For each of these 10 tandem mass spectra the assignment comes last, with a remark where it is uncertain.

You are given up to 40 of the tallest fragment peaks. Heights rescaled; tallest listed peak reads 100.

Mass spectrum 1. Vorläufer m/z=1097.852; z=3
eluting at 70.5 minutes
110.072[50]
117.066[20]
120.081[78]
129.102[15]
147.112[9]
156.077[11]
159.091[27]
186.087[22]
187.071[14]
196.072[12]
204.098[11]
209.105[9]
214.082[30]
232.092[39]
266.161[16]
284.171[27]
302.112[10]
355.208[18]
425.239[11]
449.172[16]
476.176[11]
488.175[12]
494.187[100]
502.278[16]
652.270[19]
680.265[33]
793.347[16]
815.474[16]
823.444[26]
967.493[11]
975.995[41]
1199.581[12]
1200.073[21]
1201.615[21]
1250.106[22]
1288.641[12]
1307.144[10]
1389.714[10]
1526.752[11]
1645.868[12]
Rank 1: [Carbamidomethyl]-SSFDWLTGSSTDPLVDHTSPSSDSLLFAHK [70%]
What each peak is:
- 110.07: immonium H
- 117.07: a1
- 120.08: immonium F
- 129.10: y1-H2O
- 147.11: y1
- 159.09: immonium W
- 204.10: a2
- 209.11: internal AH
- 214.08: b2-H2O
- 232.09: b2
- 266.16: y2-H2O
- 284.17: y2
- 302.11: internal DW
- 355.21: y3
- 425.24: internal DPLV
- 476.18: b4-H2O
- 494.19: b4
- 502.28: y4
- 652.27: a5
- 680.27: b5
- 793.35: b6
- 815.47: y7
- 967.49: y18-NH3²⁺
- 976.00: y18²⁺
- 1199.58: y23²⁺
- 1200.07: y23²⁺ iso1
- 1201.62: y11
- 1250.11: y24²⁺
- 1288.64: y12
- 1389.71: y13
- 1526.75: y14

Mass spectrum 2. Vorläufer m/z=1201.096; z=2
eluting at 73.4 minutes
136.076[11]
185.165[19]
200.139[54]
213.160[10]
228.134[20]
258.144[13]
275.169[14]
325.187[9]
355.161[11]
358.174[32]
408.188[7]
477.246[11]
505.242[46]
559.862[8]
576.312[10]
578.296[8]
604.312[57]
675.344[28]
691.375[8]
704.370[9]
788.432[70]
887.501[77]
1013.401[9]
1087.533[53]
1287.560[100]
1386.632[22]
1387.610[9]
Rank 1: NIPPYFVALVPQEEELD[Carbamidomethyl]DQK [10%]; alternatively NIPPYFVALVPQEEELDD[Carbamidomethyl]QK [10%]; alternatively NIPPYFVALVPQEEE[Carbamidomethyl]LDDQK [10%]; alternatively NIPPYFVALVPQEE[Carbamidomethyl]ELDDQK [5%]
What each peak is, assuming the first:
- 136.08: immonium Y
- 185.17: internal LV-CO
- 200.14: a2
- 213.16: internal LV
- 228.13: b2
- 258.14: y2-NH3
- 275.17: y2
- 325.19: b3
- 355.16: internal PQE
- 358.17: internal PPY
- 408.19: internal PYF
- 505.24: internal PPYF
- 578.30: internal PYFVA
- 604.31: internal PPYFV
- 675.34: internal PPYFVA
- 691.38: internal PYFVAL
- 1087.53: y18²⁺
- 1287.56: y10
- 1386.63: y11

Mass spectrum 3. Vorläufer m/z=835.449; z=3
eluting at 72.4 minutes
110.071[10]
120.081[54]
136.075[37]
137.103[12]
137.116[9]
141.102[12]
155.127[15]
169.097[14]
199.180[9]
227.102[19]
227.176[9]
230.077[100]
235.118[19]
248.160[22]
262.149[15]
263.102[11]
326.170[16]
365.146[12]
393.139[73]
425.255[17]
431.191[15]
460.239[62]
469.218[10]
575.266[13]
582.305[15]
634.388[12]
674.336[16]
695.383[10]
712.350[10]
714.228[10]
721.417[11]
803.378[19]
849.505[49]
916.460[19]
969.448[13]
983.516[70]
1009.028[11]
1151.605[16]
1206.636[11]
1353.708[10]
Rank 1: GSR[Label:13C(6)15N(4)]PLLSFDPAFDELPHYALLK[Label:13C(6)15N(2)] [90%]
Modifications: a heavy SILAC label on R3 and a heavy SILAC label on K22
Molecular formula: C105[13C]12H176N22[15N]6O32
Monoisotopic mass: 2503.3230 Da
Intensity explained: 39%
Order not fixed by the main ion series: G1-L6, F8-D9, P10-A11, F12-L15, P16-L21
What each peak is:
- 110.07: immonium H
- 120.08: immonium F
- 136.08: immonium Y
- 137.12: y1-H2O
- 155.13: y1
- 425.26: y7²⁺
- 431.19: internal FDPA
- 469.22: internal PHYA
- 582.31: internal PHYAL
- 634.39: b6
- 695.38: internal PHYALL
- 721.42: b7
- 849.51: y7
- 983.52: b9
- 1151.61: b11

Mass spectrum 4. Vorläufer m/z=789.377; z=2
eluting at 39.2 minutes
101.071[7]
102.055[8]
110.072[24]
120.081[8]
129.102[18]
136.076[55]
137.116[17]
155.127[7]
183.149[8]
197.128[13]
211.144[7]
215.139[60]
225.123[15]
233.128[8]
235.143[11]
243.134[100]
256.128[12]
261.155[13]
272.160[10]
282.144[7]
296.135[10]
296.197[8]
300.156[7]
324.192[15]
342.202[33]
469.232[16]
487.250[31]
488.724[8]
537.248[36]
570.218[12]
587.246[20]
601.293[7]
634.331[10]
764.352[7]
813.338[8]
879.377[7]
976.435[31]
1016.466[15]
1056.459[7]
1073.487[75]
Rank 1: ELVYPPDYNPE[Carbamidomethyl]GK [35%]
What each peak is:
- 102.06: a1
- 129.10: y1-H2O
- 136.08: immonium Y
- 215.14: a2
- 225.12: b2-H2O
- 243.13: b2
- 324.19: b3-H2O
- 342.20: b3
- 487.25: y4
- 488.72: y8²⁺
- 537.25: y9²⁺
- 587.25: internal PPDYN
- 601.29: y5
- 764.35: y6
- 879.38: y7
- 976.44: y8
- 1056.46: y9-NH3
- 1073.49: y9

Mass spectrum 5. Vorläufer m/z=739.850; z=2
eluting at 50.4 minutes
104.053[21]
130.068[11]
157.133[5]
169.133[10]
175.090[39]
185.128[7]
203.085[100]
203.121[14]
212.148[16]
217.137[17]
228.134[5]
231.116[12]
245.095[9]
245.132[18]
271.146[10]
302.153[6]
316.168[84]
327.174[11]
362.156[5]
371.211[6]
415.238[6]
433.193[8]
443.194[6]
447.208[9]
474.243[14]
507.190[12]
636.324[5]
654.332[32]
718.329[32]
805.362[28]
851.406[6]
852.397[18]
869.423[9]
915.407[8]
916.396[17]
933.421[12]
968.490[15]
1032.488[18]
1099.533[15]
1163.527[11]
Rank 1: MAIMVQSPM[Oxidation]FDGK[Label:13C(6)15N(2)] [95%]
Modifications: oxidation on M9 and a heavy SILAC label on K13
Molecular formula: C57[13C]6H103N13[15N]2O19S3
Monoisotopic mass: 1477.6859 Da
Intensity explained: 87%
Order not fixed by the main ion series: M1-A2, P8-M9, G12-K13
What each peak is:
- 104.05: immonium M
- 157.13: internal AI-CO
- 175.09: a2
- 185.13: internal AI
- 203.09: b2
- 203.12: internal MV-CO
- 212.15: y2
- 217.14: internal IM-CO
- 228.13: internal VQ
- 231.12: internal MV
- 245.10: internal PM[Oxidation]
- 245.13: internal IM
- 316.17: b3
- 327.17: y3
- 415.24: internal AIMV
- 447.21: b4
- 474.24: y4
- 507.19: internal PM[Oxidation]FD
- 654.33: y6-CH4SO
- 718.33: y6
- 805.36: y7
- 869.42: y8-CH4SO
- 915.41: y8-H2O
- 916.40: y8-NH3
- 933.42: y8
- 968.49: y9-CH4SO
- 1032.49: y9
- 1099.53: y10-CH4SO
- 1163.53: y10

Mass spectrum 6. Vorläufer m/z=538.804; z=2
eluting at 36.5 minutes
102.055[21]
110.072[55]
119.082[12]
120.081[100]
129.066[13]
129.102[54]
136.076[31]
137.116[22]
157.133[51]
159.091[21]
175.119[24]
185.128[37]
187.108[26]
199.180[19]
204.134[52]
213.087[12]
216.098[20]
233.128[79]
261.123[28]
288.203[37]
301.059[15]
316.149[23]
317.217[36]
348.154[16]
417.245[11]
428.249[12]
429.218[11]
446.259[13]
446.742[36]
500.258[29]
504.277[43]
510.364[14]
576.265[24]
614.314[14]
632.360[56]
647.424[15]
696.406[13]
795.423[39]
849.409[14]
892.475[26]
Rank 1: no peptide assigned

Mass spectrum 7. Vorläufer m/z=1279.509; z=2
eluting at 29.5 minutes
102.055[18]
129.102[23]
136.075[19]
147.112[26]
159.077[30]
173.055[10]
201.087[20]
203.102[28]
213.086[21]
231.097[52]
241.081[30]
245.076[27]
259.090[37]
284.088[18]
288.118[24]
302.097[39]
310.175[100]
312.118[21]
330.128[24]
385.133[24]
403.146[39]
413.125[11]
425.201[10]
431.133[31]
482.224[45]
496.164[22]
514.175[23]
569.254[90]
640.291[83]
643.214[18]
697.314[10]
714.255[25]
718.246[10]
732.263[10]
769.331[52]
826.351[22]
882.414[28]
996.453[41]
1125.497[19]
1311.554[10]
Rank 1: no peptide assigned

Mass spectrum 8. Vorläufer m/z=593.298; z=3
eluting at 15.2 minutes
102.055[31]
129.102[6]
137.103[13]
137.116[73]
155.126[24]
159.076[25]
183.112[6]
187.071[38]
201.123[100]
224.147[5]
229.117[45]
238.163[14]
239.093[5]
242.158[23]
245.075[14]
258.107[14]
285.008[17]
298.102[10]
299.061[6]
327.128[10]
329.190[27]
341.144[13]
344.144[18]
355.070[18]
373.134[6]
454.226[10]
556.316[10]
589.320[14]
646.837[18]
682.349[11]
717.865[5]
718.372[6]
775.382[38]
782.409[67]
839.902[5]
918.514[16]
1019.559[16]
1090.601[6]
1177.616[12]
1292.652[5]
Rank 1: VEDAADSATK[Label:13C(6)15N(2)]PENLSSK[Label:13C(6)15N(2)] [99%]
Modifications: a heavy SILAC label on K10 and a heavy SILAC label on K17
Molecular formula: C60[13C]12H120N16[15N]4O31
Monoisotopic mass: 1776.8712 Da
Intensity explained: 89%
Order not fixed by the main ion series: P11-E12, N13-L14
What each peak is:
- 102.06: immonium E
- 137.12: y1-H2O
- 155.13: y1
- 159.08: internal SA
- 187.07: internal DA
- 201.12: a2
- 224.15: y2-H2O
- 229.12: b2
- 238.16: internal TK[Label:13C(6)15N(2)]
- 242.16: y2
- 245.08: internal ED
- 258.11: internal DAA
- 329.19: y3
- 341.14: internal PEN
- 344.14: b3
- 373.13: internal DAAD
- 454.23: internal PENL
- 556.32: y5
- 589.32: y11²⁺
- 646.84: y12²⁺
- 682.35: y13²⁺
- 717.87: y14²⁺
- 718.37: y14²⁺ iso1
- 775.38: y15²⁺
- 782.41: y7
- 839.90: y16²⁺
- 918.51: y8
- 1019.56: y9
- 1090.60: y10
- 1177.62: y11
- 1292.65: y12

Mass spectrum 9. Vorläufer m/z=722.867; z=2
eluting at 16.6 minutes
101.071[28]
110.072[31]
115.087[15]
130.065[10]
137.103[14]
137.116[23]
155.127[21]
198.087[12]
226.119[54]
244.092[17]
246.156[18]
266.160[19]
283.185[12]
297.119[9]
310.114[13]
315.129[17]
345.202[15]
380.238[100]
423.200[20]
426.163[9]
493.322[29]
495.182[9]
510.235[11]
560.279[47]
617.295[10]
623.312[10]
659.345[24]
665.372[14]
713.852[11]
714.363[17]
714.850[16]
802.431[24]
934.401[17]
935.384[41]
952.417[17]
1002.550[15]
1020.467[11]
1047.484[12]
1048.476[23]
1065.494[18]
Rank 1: QDAQSLHGDIPQK[Label:13C(6)15N(2)] [99%]
Modifications: a heavy SILAC label on K13
Molecular formula: C54[13C]6H97N17[15N]2O22
Monoisotopic mass: 1443.7198 Da
Intensity explained: 70%
Order not fixed by the main ion series: Q1-D2, S5-L6, G8-D9
What each peak is:
- 101.07: a1
- 110.07: immonium H
- 137.12: y1-H2O
- 155.13: y1
- 226.12: internal PQ
- 244.09: b2
- 266.16: y2-NH3
- 283.19: y2
- 297.12: b3-H2O
- 310.11: internal HGD
- 315.13: b3
- 380.24: y3
- 423.20: internal LHGD
- 426.16: b4-NH3
- 493.32: y4
- 665.37: y6
- 802.43: y7
- 934.40: b9-H2O
- 935.38: b9-NH3
- 952.42: b9
- 1002.55: y9
- 1047.48: b10-H2O
- 1048.48: b10-NH3
- 1065.49: b10

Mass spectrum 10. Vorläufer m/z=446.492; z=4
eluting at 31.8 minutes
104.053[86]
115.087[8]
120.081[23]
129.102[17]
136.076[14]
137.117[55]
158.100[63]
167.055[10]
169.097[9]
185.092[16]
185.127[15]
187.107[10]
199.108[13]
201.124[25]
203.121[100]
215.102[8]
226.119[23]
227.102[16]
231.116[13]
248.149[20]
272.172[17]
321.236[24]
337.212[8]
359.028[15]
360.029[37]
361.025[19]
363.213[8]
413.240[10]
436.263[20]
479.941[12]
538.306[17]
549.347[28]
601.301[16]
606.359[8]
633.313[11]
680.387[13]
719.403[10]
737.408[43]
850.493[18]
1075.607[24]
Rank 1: K[Label:13C(6)15N(2)]MVDPEK[Label:13C(6)15N(2)]PQLGMIDR[Label:13C(6)15N(4)] [40%]
What each peak is:
- 104.05: immonium M
- 185.13: y1
- 413.24: y3
- 538.31: y9²⁺
- 601.30: y5
- 1075.61: y9

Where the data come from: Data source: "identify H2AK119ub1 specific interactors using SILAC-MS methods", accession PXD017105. The sample was obtained from Homo sapiens. The sample: strain: HEK293T; material: nuclear extract pull-down; extract: mononucleosome pull-down, in-gel digest; bait: H2AK119ub1 mononucleosome and unmodified H2A mononucleosome mixed. For digestion, trypsin was used. Fragmentation was carried out by HCD, with Q Exactive as the instrument.